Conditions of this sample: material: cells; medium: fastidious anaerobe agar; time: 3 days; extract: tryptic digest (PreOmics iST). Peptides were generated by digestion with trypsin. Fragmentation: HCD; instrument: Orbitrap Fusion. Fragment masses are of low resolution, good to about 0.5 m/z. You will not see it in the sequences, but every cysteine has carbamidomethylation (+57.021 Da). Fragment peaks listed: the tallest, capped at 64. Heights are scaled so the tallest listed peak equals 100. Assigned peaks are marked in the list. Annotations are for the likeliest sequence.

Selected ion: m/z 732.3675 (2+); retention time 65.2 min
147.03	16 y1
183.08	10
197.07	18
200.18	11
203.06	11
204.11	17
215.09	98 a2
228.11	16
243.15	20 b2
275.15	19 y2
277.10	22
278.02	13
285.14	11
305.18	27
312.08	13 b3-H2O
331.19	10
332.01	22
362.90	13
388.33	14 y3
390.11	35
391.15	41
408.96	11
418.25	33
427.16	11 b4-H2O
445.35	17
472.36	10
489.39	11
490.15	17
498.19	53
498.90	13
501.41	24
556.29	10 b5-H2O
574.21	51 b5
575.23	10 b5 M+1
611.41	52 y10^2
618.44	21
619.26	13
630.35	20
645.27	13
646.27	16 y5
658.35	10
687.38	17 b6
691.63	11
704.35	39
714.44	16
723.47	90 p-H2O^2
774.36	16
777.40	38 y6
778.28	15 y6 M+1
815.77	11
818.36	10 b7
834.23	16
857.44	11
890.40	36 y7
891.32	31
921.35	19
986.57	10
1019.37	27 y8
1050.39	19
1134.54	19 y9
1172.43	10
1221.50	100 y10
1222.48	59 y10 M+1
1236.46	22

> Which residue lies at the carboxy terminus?
Lysine, K.

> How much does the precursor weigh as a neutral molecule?
The calculation (m/z − 1.00728) × 2 returns 1462.720 Da.

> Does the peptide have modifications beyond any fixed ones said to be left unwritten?
No reportable modification.

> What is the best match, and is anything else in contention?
{"EISDELMEEIKK": "very strong, 99%"}

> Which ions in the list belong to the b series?
b2, b5, b6 and b7.

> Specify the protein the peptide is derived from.
Pyruvate, phosphate dikinase (ppdK, D6GPQ7), residues 56 to 67.